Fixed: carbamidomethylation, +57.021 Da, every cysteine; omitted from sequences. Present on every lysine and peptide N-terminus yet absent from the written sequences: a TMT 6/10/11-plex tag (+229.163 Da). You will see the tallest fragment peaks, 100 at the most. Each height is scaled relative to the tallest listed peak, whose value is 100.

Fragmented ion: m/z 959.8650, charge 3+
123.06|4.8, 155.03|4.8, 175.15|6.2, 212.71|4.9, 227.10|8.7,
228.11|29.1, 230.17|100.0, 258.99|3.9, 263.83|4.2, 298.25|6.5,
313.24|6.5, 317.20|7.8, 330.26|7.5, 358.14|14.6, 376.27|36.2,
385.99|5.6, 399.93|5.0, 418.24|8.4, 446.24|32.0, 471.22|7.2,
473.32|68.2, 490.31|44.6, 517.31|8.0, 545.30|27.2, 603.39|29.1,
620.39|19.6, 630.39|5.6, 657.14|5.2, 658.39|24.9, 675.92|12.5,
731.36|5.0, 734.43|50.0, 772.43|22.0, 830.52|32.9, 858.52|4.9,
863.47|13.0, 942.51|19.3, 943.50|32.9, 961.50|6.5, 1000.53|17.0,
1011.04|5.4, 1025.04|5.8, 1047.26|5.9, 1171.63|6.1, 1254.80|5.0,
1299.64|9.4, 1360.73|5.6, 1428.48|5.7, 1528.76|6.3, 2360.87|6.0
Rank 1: SEVLNIDSPDLDKYPLFPK
Estimated confidence: 0.99
Formula: C125[13C]12H216N25[15N]3O38; Calculated mass: 2876.6144 Da; Precursor mass error: -14.3 ppm; Explained intensity: 54%; Bonds covered: 12 of 18; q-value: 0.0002; Species: Mus musculus; Stretches of unproven order: I6-D7, S8-D10, L11-D12, K13-Y14, P15-L16
Marked peaks:
230.17  intact tag
317.20  b1
376.27  y1
418.24  a2
446.24  b2
473.32  y2
517.31  a3
545.30  b3
620.39  y3
630.39  a4
658.39  b4
675.92  y7(2+)
772.43  b5
830.52  y5
961.50  int. PDLDKY
1000.53  b7
1299.64  b10

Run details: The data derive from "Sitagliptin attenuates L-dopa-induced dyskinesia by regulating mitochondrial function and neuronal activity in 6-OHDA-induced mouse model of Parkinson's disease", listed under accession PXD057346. This one is from Mus musculus. Sample conditions: run type: fraction series; material: striatum; mixed conditions: vehicle + L-dopa and sitagliptin + L-dopa; fraction: fraction 09. The protease used was trypsin. For these measurements the instrument was Orbitrap Exploris 240 and fragmentation was done by HCD.